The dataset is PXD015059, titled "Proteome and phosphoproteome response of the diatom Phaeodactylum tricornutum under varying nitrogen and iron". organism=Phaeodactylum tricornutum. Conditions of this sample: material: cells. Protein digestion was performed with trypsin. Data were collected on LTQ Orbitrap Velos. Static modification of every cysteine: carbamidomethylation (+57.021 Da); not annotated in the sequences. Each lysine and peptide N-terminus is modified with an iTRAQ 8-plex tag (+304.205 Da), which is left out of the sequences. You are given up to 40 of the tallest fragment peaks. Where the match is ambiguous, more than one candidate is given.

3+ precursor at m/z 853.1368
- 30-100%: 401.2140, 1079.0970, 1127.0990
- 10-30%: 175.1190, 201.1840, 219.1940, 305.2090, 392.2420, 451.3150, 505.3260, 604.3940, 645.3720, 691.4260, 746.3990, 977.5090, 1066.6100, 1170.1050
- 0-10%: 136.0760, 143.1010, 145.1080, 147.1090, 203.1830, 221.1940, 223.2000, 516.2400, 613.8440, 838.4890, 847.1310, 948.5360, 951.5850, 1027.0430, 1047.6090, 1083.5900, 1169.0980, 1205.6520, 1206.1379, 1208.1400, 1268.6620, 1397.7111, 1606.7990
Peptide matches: {"SIVSFLDSDELVKDPER": 0.99}
Elemental formula: C99[13C]14H185N27[15N]2O37
Theoretical neutral mass: 2556.3897 Da
Mass error: -0.4 ppm
Share of listed intensity explained: 66%
Bonds covered: 14 of 16
From protein: Uncharacterized protein (PTTT1_LOCUS46967, A0A8J9TE86)
Residues: 90-106
Neutral mass: 2556.389 Da
Stretches of unproven order: S8-D9, P15-E16
Fragment assignments: 175.1190 (y1), 392.2420 (b1), 401.2140 (y3), 505.3260 (b2), 516.2400 (y4), 604.3940 (b3), 645.3720 (y8²⁺), 691.4260 (b4), 746.3990 (y10²⁺), 838.4890 (b5), 847.1310 (p-H2O³⁺), 948.5360 (y5), 951.5850 (b6), 977.5090 (y14²⁺), 1027.0430 (y15²⁺), 1047.6090 (y6), 1066.6100 (b7), 1079.0970 (b14²⁺), 1083.5900 (y16²⁺), 1268.6620 (b9), 1397.7111 (b10), 1606.7990 (y11)